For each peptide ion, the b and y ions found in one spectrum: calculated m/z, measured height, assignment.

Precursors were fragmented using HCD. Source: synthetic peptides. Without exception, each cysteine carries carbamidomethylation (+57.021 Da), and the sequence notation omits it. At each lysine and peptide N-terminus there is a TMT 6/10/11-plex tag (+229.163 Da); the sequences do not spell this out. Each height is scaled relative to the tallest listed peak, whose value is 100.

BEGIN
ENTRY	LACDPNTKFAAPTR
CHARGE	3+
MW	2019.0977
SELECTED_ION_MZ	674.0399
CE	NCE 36
175.119 : 10 (y1), 343.254 : 9 (b1),
373.219 : 4 (y3), 414.291 : 5 (b2),
444.257 : 3 (y4), 510.314 : 1 (y7(2+)),
515.294 : 3 (y5), 560.837 : 3 (y8(2+)),
574.322 : 3 (b3), 617.859 : 1 (y9(2+)),
662.362 : 4 (y6), 666.385 : 100 (y10(2+)),
679.879 : 4 (b8(2+)), 689.349 : 58 (b4),
723.899 : 1 (y11(2+)), 753.413 : 4 (b9(2+)),
788.932 : 7 (b10(2+)), 803.914 : 2 (y12(2+)),
824.450 : 7 (b11(2+)), 839.433 : 7 (y13(2+)),
900.445 : 1 (b6), 923.500 : 4 (b13(2+)),
1331.763 : 2 (y10)
END

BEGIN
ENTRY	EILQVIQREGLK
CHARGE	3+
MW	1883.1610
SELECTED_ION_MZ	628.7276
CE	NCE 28
359.213 : 60 (b1), 376.276 : 60 (y1),
416.266 : 13 (y5(2+)), 472.297 : 47 (b2),
480.295 : 13 (y6(2+)), 489.360 : 13 (y2),
536.837 : 13 (y7(2+)), 546.381 : 67 (y3),
585.381 : 47 (b3), 586.372 : 20 (y8(2+)),
605.379 : 40 (b8(2+)), 650.401 : 27 (y9(2+)),
669.901 : 20 (b9(2+)), 675.424 : 67 (y4),
698.411 : 13 (b10(2+)), 706.943 : 60 (y10(2+)),
713.440 : 100 (b4), 754.954 : 27 (b11(2+)),
763.485 : 80 (y11(2+)), 812.508 : 93 (b5),
925.592 : 47 (b6), 1053.651 : 13 (b7),
1072.668 : 7 (y7)
END

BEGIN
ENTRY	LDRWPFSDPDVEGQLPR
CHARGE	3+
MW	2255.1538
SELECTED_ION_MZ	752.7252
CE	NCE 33
175.119 : 2 (y1), 272.172 : 4 (y2),
307.695 : 5 (b3(2+)), 385.256 : 1 (y3),
400.734 : 2 (b4(2+)), 458.281 : 4 (b2),
505.767 : 3 (y9(2+)), 522.795 : 2 (b6(2+)),
566.311 : 2 (b7(2+)), 570.336 : 9 (y5),
614.382 : 1 (b3), 623.825 : 100 (b8(2+)),
699.378 : 4 (y6), 729.864 : 17 (b10(2+)),
779.399 : 3 (b11(2+)), 798.447 : 11 (y7),
800.462 : 1 (b4), 843.920 : 4 (b12(2+)),
872.431 : 1 (b13(2+)), 899.947 : 2 (y15(2+)),
913.474 : 1 (y8), 936.460 : 4 (b14(2+)),
993.002 : 2 (b15(2+)), 1010.527 : 28 (y9),
1212.585 : 1 (y11), 1246.642 : 1 (b8)
END

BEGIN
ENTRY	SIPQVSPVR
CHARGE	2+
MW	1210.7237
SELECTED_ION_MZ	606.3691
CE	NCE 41
175.119 : 54 (y1), 274.187 : 1 (y2),
317.202 : 100 (b1), 371.240 : 15 (y3),
391.730 : 3 (y7(2+)), 430.286 : 86 (b2),
458.272 : 12 (y4), 527.339 : 3 (b3),
557.341 : 8 (y5), 655.398 : 52 (b4),
685.399 : 7 (y6), 754.466 : 16 (b5),
782.452 : 92 (y7), 841.498 : 20 (b6),
895.536 : 14 (y8)
END

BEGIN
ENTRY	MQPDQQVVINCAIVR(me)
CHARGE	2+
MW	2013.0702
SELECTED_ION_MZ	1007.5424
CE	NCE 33
189.135 : 28 (y1), 288.203 : 5 (y2),
361.211 : 53 (b1), 401.287 : 2 (y3),
472.324 : 3 (y4), 489.269 : 100 (b2),
586.322 : 2 (b3), 632.355 : 5 (y5),
701.349 : 51 (b4), 746.398 : 10 (y6),
763.411 : 3 (y13(2+)), 829.408 : 8 (b5),
859.482 : 10 (y7), 957.466 : 16 (b6),
958.550 : 17 (y8), 1056.535 : 18 (b7),
1155.603 : 16 (b8), 1185.677 : 6 (y10),
1268.687 : 10 (b9), 1313.736 : 22 (y11),
1382.730 : 3 (b10), 1428.763 : 3 (y12),
1525.816 : 38 (y13), 1653.874 : 5 (y14)
END

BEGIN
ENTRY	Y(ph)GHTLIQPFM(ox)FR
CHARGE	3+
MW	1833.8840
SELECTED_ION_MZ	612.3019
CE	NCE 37
175.119 : 15 (y1), 322.187 : 9 (y2),
334.144 : 97 (b3(2+)), 357.176 : 7 (y5(2+)),
384.668 : 100 (b4(2+)), 441.210 : 39 (b5(2+)),
469.223 : 5 (y3), 473.200 : 6 (b1),
497.752 : 13 (b6(2+)), 530.221 : 6 (b2),
561.781 : 8 (b7(2+)), 616.291 : 6 (y4),
667.280 : 23 (b3), 713.344 : 40 (y5),
768.328 : 7 (b4), 841.403 : 14 (y6),
881.412 : 6 (b5), 954.487 : 8 (y7),
994.496 : 4 (b6), 1067.571 : 2 (y8),
1122.555 : 3 (b7)
END

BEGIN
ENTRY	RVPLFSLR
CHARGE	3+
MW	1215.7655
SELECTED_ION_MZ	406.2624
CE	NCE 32
175.119 : 67 (y1), 193.639 : 51 (b1(2+)),
243.174 : 6 (b2(2+)), 261.655 : 3 (y4(2+)),
288.203 : 6 (y2), 291.700 : 5 (b3(2+)),
348.242 : 9 (b4(2+)), 366.724 : 6 (y6(2+)),
375.235 : 39 (y3), 421.776 : 18 (b5(2+)),
465.292 : 50 (b6(2+)), 485.340 : 1 (b2),
521.834 : 16 (b7(2+)), 522.303 : 100 (y4),
635.388 : 23 (y5), 695.477 : 3 (b4),
732.440 : 35 (y6), 831.509 : 7 (y7),
842.545 : 2 (b5), 929.577 : 7 (b6)
END

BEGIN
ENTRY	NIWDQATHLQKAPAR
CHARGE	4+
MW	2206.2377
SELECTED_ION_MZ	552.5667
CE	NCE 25
483.954 : 100 (y11(3+)), 506.827 : 50 (y7(2+)),
575.356 : 100 (y8(2+)), 625.880 : 100 (y9(2+)),
661.399 : 50 (y10(2+)), 758.403 : 100 (b4)
END

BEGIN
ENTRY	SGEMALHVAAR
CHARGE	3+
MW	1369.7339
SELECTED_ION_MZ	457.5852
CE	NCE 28
175.119 : 11 (y1), 246.156 : 4 (y2),
277.164 : 85 (y5(2+)), 317.193 : 51 (y3),
333.706 : 19 (y6(2+)), 369.224 : 6 (y7(2+)),
374.224 : 2 (b2), 416.262 : 100 (y4),
434.745 : 10 (y8(2+)), 478.247 : 41 (b7(2+)),
503.266 : 38 (b3), 527.777 : 12 (y10(2+)),
553.320 : 81 (y5), 563.300 : 5 (b9(2+)),
598.818 : 2 (b10(2+)), 634.307 : 41 (b4),
666.405 : 18 (y6), 705.344 : 88 (b5),
737.442 : 6 (y7), 818.428 : 74 (b6),
868.482 : 2 (y8)
END

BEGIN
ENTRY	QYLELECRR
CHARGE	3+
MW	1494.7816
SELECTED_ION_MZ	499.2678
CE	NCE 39
166.114 : 3 (y2(2+)), 175.119 : 51 (y1),
246.129 : 68 (y3(2+)), 310.650 : 5 (y4(2+)),
331.220 : 3 (y2), 358.229 : 82 (b1),
367.192 : 64 (y5(2+)), 431.714 : 3 (y6(2+)),
488.256 : 6 (y7(2+)), 491.251 : 9 (y3),
521.292 : 100 (b2), 569.787 : 17 (y8(2+)),
620.293 : 5 (y4), 634.376 : 40 (b3),
661.342 : 8 (b8(2+)), 733.377 : 3 (y5),
763.419 : 49 (b4), 862.420 : 3 (y6),
876.503 : 8 (b5), 1005.545 : 5 (b6),
1165.576 : 2 (b7)
END

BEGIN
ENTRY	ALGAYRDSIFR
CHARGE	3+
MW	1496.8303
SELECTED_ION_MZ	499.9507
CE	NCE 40
175.119 : 100 (y1), 301.207 : 41 (b1),
322.187 : 20 (y2), 397.219 : 2 (y6(2+)),
414.291 : 26 (b2), 431.261 : 9 (b6(2+)),
435.271 : 11 (y3), 471.313 : 92 (b3),
478.751 : 3 (y7(2+)), 488.774 : 31 (b7(2+)),
514.270 : 2 (y8(2+)), 522.303 : 67 (y4),
532.290 : 50 (b8(2+)), 542.350 : 81 (b4),
542.780 : 9 (y9(2+)), 588.832 : 16 (b9(2+)),
599.322 : 9 (y10(2+)), 637.330 : 47 (y5),
662.367 : 10 (b10(2+)), 705.413 : 15 (b5),
976.541 : 1 (b7), 1063.573 : 2 (b8)
END

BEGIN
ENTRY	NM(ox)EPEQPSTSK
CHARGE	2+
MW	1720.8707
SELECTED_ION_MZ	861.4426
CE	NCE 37
344.213 : 31 (b1), 376.276 : 19 (y1),
463.308 : 22 (y2), 491.249 : 8 (b2),
551.801 : 2 (y8(2+)), 564.355 : 14 (y3),
620.291 : 21 (b3), 651.387 : 6 (y4),
717.344 : 1 (b4), 748.440 : 100 (y5),
846.386 : 7 (b5), 876.499 : 16 (y6),
974.445 : 12 (b6), 1005.541 : 6 (y7),
1102.594 : 66 (y8), 1158.530 : 2 (b8),
1231.637 : 8 (y9), 1259.578 : 1 (b9),
1346.610 : 1 (b10), 1378.672 : 2 (y10)
END

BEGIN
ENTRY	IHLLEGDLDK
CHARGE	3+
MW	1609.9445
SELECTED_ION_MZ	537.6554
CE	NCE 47
240.660 : 17 (b2(2+)), 297.202 : 5 (b3(2+)),
343.254 : 57 (b1), 376.276 : 30 (y1),
480.313 : 100 (b2), 491.303 : 19 (y2),
593.397 : 14 (b3), 604.387 : 8 (y3),
706.481 : 1 (b4), 719.414 : 2 (y4),
776.435 : 5 (y5), 905.478 : 2 (y6)
END